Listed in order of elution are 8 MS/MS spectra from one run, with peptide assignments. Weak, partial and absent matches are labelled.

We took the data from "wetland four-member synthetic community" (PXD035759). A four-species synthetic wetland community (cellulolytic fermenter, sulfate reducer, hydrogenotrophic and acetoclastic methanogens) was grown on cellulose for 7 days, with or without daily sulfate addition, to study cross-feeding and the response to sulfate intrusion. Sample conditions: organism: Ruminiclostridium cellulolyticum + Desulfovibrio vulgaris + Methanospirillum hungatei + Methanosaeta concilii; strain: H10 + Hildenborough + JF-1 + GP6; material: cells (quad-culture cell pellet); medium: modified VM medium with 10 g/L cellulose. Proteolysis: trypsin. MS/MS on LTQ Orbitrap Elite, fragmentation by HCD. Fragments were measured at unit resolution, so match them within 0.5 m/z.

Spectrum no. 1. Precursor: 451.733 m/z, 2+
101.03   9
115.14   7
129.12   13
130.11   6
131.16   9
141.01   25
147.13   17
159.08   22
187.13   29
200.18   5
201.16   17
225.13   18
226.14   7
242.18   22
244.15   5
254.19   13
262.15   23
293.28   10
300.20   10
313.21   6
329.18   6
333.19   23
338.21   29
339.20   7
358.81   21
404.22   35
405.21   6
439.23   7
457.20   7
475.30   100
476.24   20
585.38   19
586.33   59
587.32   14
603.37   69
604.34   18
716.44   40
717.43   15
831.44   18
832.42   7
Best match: AN[+0.9840]IQAAADK
Conf.: very high, 99%
PTMs: deamidation on N2 | Formula: C37H63N11O15 | Calculated mass: 901.4505 Da | Bonds covered: 8 of 8 | Organism: Ruminiclostridium cellulolyticum | Residues whose order the peaks leave open: none
Explained peaks:
mz,ion
147.13,y1
262.15,y2
333.19,y3
404.22,y4
475.30,y5
603.37,y6
716.44,y7
358.81,y7^2+
831.44,y8
187.13,b2
300.20,b3
129.12,y1-H2O
244.15,y2-H2O
457.20,y5-H2O
585.38,y6-H2O
586.33,y6-NH3
293.28,y6-H2O^2+
159.08,a2
405.21,y4 13C
476.24,y5 13C
587.32,y6-NH3 13C
604.34,y6 13C
717.43,y7 13C
832.42,y8 13C

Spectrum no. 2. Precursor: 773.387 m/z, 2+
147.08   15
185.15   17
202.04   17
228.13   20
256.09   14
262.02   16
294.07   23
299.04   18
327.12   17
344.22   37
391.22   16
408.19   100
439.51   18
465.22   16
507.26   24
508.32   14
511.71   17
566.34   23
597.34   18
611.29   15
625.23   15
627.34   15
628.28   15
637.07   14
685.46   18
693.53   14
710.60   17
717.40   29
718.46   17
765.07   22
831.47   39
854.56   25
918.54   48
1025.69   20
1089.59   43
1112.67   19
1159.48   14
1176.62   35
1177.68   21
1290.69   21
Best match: AAINSGNSGGPLVNM[+15.9949]K
Conf.: very high, 99%
PTMs: oxidation on M15 | Formula: C63H108N20O23S | Calculated mass: 1544.7617 Da | Bonds covered: 10 of 15 | Organism: Ruminiclostridium cellulolyticum | Residues whose order the peaks leave open: A1-I3, G6-N7, P11-L12
Explained peaks:
mz,ion
147.08,y1
294.07,y2
408.19,y3
507.26,y4
717.40,y6
831.47,y8
918.54,y9
1089.59,y11
1176.62,y12
1290.69,y13
256.09,b3
628.28,b7
391.22,y3-NH3
1159.48,y12-NH3
637.07,y13-H2O^2+
693.53,y14-H2O^2+
611.29,b7-NH3
228.13,a3
718.46,y6 13C
1177.68,y12 13C

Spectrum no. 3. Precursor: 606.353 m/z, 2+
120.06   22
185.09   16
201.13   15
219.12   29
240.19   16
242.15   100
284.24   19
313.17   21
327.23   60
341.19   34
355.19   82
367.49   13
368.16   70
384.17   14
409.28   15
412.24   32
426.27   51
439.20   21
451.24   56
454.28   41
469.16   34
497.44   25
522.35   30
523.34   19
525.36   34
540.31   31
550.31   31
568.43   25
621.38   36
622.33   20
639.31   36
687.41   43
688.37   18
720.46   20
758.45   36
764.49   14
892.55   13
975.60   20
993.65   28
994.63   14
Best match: AGLIVAPAAQTVT
Conf.: very high, 99%
PTMs: none | Formula: C54H94N14O17 | Calculated mass: 1210.6921 Da | Bonds covered: 8 of 12 | Organism: Ruminiclostridium cellulolyticum | Residues whose order the peaks leave open: A1-L3, P7-A9
Explained peaks:
mz,ion
120.06,y1
219.12,y2
687.41,y7
758.45,y8
242.15,b3
355.19,b4
454.28,b5
525.36,b6
764.49,b9
892.55,b10
993.65,b11
201.13,y2-H2O
975.60,b11-H2O
327.23,a4
426.27,a5
688.37,y7 13C
994.63,b11 13C

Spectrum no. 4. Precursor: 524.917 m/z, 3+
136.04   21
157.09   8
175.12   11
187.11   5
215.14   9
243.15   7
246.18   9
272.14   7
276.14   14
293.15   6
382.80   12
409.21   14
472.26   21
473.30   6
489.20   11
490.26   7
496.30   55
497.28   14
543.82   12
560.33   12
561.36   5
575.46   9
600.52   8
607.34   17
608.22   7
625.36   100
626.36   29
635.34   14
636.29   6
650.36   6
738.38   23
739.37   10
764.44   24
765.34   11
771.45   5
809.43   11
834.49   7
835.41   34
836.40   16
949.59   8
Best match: M[+15.9949]QPVYEAIESYAR
Conf.: very high, 99%
PTMs: oxidation on M1 | Formula: C69H105N17O23S | Calculated mass: 1571.7290 Da | Bonds covered: 11 of 12 | Organism: Ruminiclostridium cellulolyticum | Residues whose order the peaks leave open: M1-Q2
Explained peaks:
mz,ion
175.12,y1
246.18,y2
409.21,y3
496.30,y4
625.36,y5
738.38,y6
809.43,y7
276.14,b2
187.11,b3^2+
472.26,b4
635.34,b5
764.44,b6
382.80,b6^2+
835.41,b7
157.09,y1-H2O
607.34,y5-H2O or a5
136.04,imm(Y)
473.30,b4 13C
497.28,y4 13C
626.36,y5 13C
636.29,b5 13C
739.37,y6 13C
765.34,b6 13C
836.40,b7 13C

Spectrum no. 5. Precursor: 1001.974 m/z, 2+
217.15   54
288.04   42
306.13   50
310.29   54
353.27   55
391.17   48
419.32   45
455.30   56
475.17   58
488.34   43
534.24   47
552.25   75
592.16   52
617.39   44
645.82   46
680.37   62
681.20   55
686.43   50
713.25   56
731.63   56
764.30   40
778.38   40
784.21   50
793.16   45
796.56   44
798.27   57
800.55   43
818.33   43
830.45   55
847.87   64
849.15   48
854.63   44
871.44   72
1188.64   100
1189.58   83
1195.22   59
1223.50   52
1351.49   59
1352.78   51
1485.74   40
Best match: FSALVVVGDEN[+0.9840]GYVGSGM[+15.9949]GK
Conf.: high, 85%
PTMs: deamidation on N11 and oxidation on M18 | Formula: C87H135N21O31S | Calculated mass: 2001.9354 Da | Bonds covered: 7 of 19 | Organism: Ruminiclostridium cellulolyticum | Residues whose order the peaks leave open: F1-A3, V7-N11, G12-Y13, G15-K20
Explained peaks:
mz,ion
552.25,y6
871.44,y9
1485.74,y15
793.16,y16^2+
306.13,b3
419.32,b4
617.39,b6
1352.78,b13
217.15,b2-H2O
288.04,b3-H2O

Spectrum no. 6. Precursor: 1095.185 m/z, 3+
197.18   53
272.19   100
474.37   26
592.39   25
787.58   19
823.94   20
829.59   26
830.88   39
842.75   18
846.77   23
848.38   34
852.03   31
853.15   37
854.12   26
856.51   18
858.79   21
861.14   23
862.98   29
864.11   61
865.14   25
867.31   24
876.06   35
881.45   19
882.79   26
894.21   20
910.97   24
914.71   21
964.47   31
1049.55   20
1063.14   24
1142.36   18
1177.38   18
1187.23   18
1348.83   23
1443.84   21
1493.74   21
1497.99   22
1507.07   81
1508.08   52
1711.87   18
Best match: YDANKPATYAPEFQDPSKYPSPLDTSQPVG
Conf.: low, 60%
Explained peaks:
mz,ion
272.19,y3
592.39,b5
1711.87,b15
856.51,b15^2+
1142.36,b20^2+
1348.83,b24^2+
1507.07,b27^2+
1497.99,b27-H2O^2+
861.14,b23^3+ or b8

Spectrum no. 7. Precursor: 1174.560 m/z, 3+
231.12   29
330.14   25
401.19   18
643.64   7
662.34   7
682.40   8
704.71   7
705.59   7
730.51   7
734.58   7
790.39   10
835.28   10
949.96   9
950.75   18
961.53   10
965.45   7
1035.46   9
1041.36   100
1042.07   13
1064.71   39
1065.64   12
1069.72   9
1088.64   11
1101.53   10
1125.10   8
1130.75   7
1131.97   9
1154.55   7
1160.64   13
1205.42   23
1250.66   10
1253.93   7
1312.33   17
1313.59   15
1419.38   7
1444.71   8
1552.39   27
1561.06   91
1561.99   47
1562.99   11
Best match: TEVAPGEDVTLSWDVFNTDGVSINALKGDNNDK selected as M+1
Conf.: moderate, 65%
Competing matches: TEVAPGEDVTLSWDVFN[+0.9840]TDGVSINALKGDNNDK [very low, 15%]
The 1 Da shift has two readings: isotope or deamidation.
Explained peaks (first sequence):
mz,ion
662.34,y6
790.39,y7
1088.64,y10
1444.71,y14
961.53,y18^2+
1205.42,y22^2+
1312.33,y24^2+
1419.38,y26^2+
1561.06,y29^2+
1064.71,y30^3+
231.12,b2
330.14,b3
401.19,b4
1160.64,b22^2+

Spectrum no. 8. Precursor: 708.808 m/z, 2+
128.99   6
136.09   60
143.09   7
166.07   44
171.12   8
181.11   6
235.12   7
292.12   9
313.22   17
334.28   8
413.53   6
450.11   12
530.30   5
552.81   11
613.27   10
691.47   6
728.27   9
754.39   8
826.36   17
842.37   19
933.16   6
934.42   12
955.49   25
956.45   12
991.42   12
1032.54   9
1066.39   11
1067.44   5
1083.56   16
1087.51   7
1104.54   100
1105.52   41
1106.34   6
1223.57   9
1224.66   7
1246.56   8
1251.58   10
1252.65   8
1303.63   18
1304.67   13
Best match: LGYQLNDYDFF plus a sodium ion in place of a proton (+21.982 Da), site not determined
Conf.: high, 90%
Organism: Ruminiclostridium cellulolyticum
Explained peaks:
mz,ion
166.07,y1
313.22,y2
450.11,y3
613.27,y4
728.27,y5
842.37,y6
955.49,y7
1083.56,y8
1246.56,y9
1303.63,y10
171.12,b2
334.28,b3
1104.54,b9
1251.58,b10
1066.39,y8-NH3
1087.51,b9-NH3
143.09,a2
1223.57,a10
136.09,imm(Y)
956.45,y7 13C
1067.44,y8-NH3 13C
1105.52,b9 13C
1252.65,b10 13C
1304.67,y10 13C